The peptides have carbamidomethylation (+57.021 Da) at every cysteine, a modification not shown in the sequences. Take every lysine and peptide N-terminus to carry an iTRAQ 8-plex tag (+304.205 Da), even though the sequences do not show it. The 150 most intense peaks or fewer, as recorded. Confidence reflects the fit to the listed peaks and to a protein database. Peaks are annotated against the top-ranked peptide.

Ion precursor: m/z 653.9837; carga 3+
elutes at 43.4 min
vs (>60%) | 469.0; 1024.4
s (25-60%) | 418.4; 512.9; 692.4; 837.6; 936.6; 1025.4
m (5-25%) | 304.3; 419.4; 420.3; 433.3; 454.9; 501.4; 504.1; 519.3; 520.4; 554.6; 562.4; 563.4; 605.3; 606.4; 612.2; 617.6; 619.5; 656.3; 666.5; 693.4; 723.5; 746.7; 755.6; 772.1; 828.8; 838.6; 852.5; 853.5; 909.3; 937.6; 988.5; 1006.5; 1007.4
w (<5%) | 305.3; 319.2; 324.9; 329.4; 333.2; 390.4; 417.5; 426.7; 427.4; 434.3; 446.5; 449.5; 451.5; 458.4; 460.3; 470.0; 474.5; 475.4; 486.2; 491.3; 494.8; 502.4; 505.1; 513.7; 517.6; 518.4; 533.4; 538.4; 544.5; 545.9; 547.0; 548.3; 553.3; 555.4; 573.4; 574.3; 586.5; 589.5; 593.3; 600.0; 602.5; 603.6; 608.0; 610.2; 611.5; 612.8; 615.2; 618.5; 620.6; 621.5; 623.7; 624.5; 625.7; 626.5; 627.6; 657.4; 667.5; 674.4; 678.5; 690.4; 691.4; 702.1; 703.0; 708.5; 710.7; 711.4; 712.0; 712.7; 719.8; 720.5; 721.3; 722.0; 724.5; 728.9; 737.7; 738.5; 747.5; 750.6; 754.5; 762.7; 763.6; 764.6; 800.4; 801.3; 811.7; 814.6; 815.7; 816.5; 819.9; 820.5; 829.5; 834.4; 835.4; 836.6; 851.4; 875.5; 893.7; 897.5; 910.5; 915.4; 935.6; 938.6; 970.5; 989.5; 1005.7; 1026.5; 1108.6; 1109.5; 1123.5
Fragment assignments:
304.3	y2
433.3	y3
605.3	y5
692.4	y6
852.5	y7
1024.4	y9
512.9	y9^2
1123.5	y10
562.4	y10^2
772.1	y14^2
418.4	b1
519.3	b2
666.5	b3
723.5	b4
837.6	b5
936.6	b6
469.0	b6^2
1108.6	b8
674.4	y6-H2O
1006.5	y9-H2O
501.4	b2-H2O
755.6	b12-H2O^2
390.4	a1
419.4	b1+i
434.3	y3+i
502.4	b2-H2O+i
520.4	b2+i
606.4	y5+i
667.5	b3+i
693.4	y6+i
724.5	b4+i
838.6	b5+i
853.5	y7+i
937.6	b6+i
1025.4	y9+i
1109.5	b8+i
Candidates, best first:
1) ITFGNVN[Deamidated]GCSTAEER	secure
Modified residues: deamidation on N7 | Elemental formula: C74[13C]7H130N23[15N]O30S | Calculated monoisotopic mass: 1958.9311 Da | Error: -0.9 ppm | Matched intensity: 66% | Backbone bonds with an ion: 11 of 14 | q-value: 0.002

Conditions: Sample source (organism): Rattus rattus. Experimental condition: material: INS-1E insulinoma cells; strain: INS-1E. The proteins were cleaved with trypsin. Setup: LTQ Orbitrap Velos, CID. Fragments were measured at unit resolution, so match them within 0.5 m/z.